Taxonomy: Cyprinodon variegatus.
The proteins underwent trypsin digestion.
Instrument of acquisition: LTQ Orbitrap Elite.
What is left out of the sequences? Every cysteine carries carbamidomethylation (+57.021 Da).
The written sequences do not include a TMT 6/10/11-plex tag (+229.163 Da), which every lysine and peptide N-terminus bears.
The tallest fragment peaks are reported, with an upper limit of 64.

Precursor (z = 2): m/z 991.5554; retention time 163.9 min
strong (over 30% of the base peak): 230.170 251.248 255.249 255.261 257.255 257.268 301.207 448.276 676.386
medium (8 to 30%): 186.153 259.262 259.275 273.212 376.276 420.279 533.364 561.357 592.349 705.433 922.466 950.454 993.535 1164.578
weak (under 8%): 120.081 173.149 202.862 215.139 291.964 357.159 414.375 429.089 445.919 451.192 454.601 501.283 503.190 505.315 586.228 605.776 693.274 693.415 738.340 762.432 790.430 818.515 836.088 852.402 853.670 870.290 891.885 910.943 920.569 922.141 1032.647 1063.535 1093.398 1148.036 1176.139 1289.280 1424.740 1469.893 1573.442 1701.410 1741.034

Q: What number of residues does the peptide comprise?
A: Residue count: 13.

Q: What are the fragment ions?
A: 120.081 is imm(F) | 230.170 is whole tag | 273.212 is a1 | 301.207 is b1 | 376.276 is y1 | 420.279 is a2 | 448.276 is b2 | 503.190 is IDNC internal | 505.315 is y2 | 533.364 is a3 | 561.357 is b3 | 592.349 is y3 | 676.386 is b4 | 705.433 is y4 | 762.432 is a5 | 790.430 is b5 | 818.515 is y5 | 922.466 is a6 | 950.454 is b6 | 1032.647 is y7 | 1063.535 is b7 | 1164.578 is b8

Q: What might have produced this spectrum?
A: AFIDNCLTLLSEK
Estimated confidence: 99%
Other contenders: none close

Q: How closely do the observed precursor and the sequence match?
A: Against the calculated m/z of 991.5553, the error is +0.1 ppm.

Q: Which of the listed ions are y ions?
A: y1, y2, y3, y4, y5 and y7.